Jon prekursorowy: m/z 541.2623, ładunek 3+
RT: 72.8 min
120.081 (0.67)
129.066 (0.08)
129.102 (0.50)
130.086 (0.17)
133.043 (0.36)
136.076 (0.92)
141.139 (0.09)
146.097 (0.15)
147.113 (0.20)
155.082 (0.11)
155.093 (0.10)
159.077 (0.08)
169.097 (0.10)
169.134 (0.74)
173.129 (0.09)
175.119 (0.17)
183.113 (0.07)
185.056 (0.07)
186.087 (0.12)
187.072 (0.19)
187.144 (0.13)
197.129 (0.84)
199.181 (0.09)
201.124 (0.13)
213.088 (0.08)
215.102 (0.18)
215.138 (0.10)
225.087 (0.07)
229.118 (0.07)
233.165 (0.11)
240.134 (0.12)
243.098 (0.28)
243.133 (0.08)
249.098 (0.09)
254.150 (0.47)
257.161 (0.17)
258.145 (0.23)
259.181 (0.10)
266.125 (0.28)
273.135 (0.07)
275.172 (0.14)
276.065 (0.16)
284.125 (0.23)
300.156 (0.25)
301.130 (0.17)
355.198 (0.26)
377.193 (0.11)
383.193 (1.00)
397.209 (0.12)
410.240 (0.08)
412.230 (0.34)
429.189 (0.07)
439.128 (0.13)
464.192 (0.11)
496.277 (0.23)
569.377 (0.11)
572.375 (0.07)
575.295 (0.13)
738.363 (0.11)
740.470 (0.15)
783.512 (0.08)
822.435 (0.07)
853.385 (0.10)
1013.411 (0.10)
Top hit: (+26)-VAGELLC(cam)DYYHQK
Probability: 90%
Alternative assignments: nothing close
Calculated mass: 1620.7606 Da
Error: +2.7 ppm
Cleavages seen: 11 of 12
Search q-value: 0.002
Source protein: NAD-dependent epimerase/dehydratase domain-containing protein (TDE_2401, Q73JL7)
Location: 149-161
Protein's organism: Treponema denticola
Measured neutral mass: 1620.765 Da
Residues the ladder does not order: V1-A2
Assignments: 147.113 (y1) | 275.172 (y2) | 412.230 (y3) | 575.295 (y4) | 738.363 (y5) | 853.385 (y6) | 1013.411 (y7) | 197.129 (b2) | 254.150 (b3) | 383.193 (b4) | 496.277 (b5) | 129.102 (y1-H2O) | 130.086 (y1-NH3) | 257.161 (y2-H2O) | 258.145 (y2-NH3) | 169.134 (a2) | 355.198 (a4) | 129.066 (int. AG) | 159.077 (int. GE-CO) | 187.072 (int. GE) | 215.138 (int. EL-CO) | 243.133 (int. EL) | 266.125 (int. HQ) | 273.135 (int. YH-CO) | 276.065 (int. C(cam)D) | 300.156 (int. GEL) | 301.130 (int. YH) | 429.189 (int. YHQ) | 439.128 (int. C(cam)DY) | 464.192 (int. YYH) | 133.043 (imm. C(cam)) | 136.076 (imm. Y)

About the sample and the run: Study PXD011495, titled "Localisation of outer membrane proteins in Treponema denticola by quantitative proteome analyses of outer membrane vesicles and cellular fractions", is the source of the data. Species: Treponema denticola ATCC 35405. Cleavage enzyme: trypsin. Data were collected with HCD fragmentation on Q Exactive.